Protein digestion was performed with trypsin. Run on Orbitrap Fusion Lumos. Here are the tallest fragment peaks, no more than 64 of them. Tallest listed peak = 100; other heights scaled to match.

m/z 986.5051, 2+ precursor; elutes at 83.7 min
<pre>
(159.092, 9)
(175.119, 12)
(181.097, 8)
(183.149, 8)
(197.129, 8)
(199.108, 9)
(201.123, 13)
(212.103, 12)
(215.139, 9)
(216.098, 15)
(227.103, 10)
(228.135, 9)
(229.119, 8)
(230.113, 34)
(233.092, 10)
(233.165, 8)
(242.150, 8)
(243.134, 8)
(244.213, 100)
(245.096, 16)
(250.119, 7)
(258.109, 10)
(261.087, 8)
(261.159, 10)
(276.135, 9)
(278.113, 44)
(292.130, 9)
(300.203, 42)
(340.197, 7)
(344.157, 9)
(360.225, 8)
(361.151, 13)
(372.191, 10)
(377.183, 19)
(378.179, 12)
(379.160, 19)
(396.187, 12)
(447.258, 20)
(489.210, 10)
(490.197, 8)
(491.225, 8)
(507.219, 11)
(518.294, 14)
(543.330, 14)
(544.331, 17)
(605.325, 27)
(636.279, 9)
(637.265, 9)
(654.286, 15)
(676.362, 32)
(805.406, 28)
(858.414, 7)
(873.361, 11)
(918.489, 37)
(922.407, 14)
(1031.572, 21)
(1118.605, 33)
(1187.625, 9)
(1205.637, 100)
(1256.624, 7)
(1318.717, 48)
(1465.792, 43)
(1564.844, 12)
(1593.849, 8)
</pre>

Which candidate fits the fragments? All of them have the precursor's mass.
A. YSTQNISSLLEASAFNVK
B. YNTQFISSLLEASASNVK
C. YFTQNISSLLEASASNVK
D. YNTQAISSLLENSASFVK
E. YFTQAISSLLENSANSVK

B.

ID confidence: firm, 99%
Fragment matches: 201.123 -> int(IS) | 212.103 -> int(TQ-H2O) | 215.139 -> int(LE-CO) | 216.098 -> int(NT) | 230.113 -> int(TQ) | 233.165 -> int(FI-CO) | 243.134 -> int(LE) | 250.119 -> a_2 | 261.087 -> b_2-NH3 | 261.159 -> int(FI) | 276.135 -> int(QF) | 278.113 -> b_2 | 344.157 -> int(NTQ) | 360.225 -> y_3 | 361.151 -> b_3-H2O | 372.191 -> int(ASNV) | 377.183 -> int(TQF) | 379.160 -> b_3 | 447.258 -> y_4 | 489.210 -> b_4-H2O | 490.197 -> b_4-NH3 | 491.225 -> int(NTQF) | 507.219 -> b_4 | 518.294 -> y_5 | 605.325 -> y_6 | 636.279 -> b_5-H2O | 637.265 -> b_5-NH3 | 654.286 -> b_5 | 676.362 -> y_7 | 805.406 -> y_8 | 918.489 -> y_9 | 1031.572 -> y_10 | 1118.605 -> y_11 | 1187.625 -> y_12-H2O | 1205.637 -> y_12 | 1318.717 -> y_13 | 1465.792 -> y_14 | 1593.849 -> y_15